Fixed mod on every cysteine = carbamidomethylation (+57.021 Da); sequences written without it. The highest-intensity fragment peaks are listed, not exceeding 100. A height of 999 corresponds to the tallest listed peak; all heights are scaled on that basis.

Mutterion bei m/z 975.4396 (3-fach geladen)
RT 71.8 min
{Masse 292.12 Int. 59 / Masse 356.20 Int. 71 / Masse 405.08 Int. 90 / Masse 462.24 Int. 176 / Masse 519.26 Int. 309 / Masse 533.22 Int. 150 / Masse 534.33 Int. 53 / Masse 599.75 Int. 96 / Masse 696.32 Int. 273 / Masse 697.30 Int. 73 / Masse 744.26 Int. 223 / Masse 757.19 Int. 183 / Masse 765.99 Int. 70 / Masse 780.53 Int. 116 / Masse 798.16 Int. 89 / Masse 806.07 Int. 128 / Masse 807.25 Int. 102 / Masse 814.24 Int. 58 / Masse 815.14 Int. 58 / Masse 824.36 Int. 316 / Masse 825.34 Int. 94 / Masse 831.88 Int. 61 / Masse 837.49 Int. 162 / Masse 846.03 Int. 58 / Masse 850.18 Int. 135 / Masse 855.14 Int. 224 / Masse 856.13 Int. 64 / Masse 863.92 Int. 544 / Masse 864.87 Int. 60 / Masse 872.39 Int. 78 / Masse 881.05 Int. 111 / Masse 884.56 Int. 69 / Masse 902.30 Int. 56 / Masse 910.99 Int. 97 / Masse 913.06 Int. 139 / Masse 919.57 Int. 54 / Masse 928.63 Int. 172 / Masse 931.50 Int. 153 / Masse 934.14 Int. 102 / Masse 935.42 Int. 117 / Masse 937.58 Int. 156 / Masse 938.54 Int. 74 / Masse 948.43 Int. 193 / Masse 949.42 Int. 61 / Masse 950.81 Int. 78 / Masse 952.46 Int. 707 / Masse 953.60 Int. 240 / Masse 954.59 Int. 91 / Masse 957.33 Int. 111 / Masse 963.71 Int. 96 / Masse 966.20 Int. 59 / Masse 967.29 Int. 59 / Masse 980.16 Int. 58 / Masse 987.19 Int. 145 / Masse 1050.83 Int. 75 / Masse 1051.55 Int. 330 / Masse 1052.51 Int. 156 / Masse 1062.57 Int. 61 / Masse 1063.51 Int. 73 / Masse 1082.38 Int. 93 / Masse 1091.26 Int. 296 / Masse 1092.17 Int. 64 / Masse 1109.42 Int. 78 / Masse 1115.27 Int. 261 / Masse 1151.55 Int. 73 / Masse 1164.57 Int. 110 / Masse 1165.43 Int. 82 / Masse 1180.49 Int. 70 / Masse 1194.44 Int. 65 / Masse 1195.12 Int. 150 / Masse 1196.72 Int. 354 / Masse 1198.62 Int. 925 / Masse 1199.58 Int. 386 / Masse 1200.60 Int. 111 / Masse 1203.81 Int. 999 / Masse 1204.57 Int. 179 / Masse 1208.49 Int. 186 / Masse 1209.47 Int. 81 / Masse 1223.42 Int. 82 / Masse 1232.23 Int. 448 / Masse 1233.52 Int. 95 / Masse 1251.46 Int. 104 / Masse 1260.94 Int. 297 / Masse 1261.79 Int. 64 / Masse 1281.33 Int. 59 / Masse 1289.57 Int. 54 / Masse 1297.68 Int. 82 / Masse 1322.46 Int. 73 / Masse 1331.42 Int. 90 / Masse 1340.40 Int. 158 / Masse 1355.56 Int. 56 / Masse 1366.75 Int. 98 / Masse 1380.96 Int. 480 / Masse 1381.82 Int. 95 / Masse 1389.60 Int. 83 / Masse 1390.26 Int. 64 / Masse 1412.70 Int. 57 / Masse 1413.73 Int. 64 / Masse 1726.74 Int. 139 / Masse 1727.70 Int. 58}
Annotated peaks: {"y(21)^2+": 1203.81, "y(10)": 1198.62, "y(8)": 952.46, "b(15)^2+": 863.92, "y(24)^2+ or b(24)-18^2+": 1380.96, "b(21)^2+": 1232.23, "y(10) M+1": 1199.58, "b(20)^2+": 1196.72, "y(9)": 1051.55, "y(7)": 824.36, "b(4)": 519.26, "y(22)^2+": 1260.94, "y(19)^2+": 1091.26, "y(6)": 696.32, "b(19)^2+": 1115.27, "y(8) M+1": 953.60, "b(6)": 744.26, "b(8)": 948.43, "b(13)^2+": 757.19, "y(4)": 462.24, "y(14)^2+": 837.49, "b(23)^2+": 1340.40, "y(9) M+1": 1052.51, "b(16)^2+": 937.58, "y(16)^2+": 931.50, "y(5)": 533.22, "b(17)^2+": 987.19, "b(15)": 1726.74, "y(8)-17": 935.42, "y(13)^2+": 780.53, "y(15)^2+": 881.05, "b(10)": 1164.57, "b(11)": 1251.46, "y(10)^2+": 599.75, "b(11)-18": 1233.52, "y(7) M+1": 825.34, "b(3)": 405.08, "b(24)^2+": 1389.60, "b(10) M+1": 1165.43, "y(11)": 1297.68, "y(6) M+1": 697.30, "b(9)": 1063.51, "y(18)^2+": 1062.57, "b(8) M+1": 949.42, "b(2)": 292.12, "b(15) M+1": 1727.70, "b(14)^2+": 814.24, "y(12)": 1412.70, "b(22)^2+": 1289.57, "y(5) M+1": 534.33}
Peptide: YQLNPQGM(+15.99)DTSNM(+15.99)DVFVQQYADTVK - 99%
Precursor error: -1.2 ppm
Share of listed intensity explained: 71%
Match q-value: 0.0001
From protein: Thiol:disulfide interchange protein DsbA (dsbA, P0AEG5)
Protein positions: 178-202
Organism: Escherichia coli
Precursor neutral mass: 2923.297 Da
Residues whose order the peaks leave open: Y1-Q2, P5-Q6

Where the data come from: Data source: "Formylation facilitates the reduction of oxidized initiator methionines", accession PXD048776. Organism: Escherichia coli. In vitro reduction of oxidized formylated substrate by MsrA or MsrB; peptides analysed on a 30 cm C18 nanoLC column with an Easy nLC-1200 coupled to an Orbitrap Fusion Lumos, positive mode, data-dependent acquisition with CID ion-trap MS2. Recorded for this sample: method: C18 nanoLC, Orbitrap Fusion Lumos, positive mode, DDA CID. The enzyme used for digestion was trypsin. Fragmentation mode: CID. The fragment scans are low resolution (about ±0.5 m/z).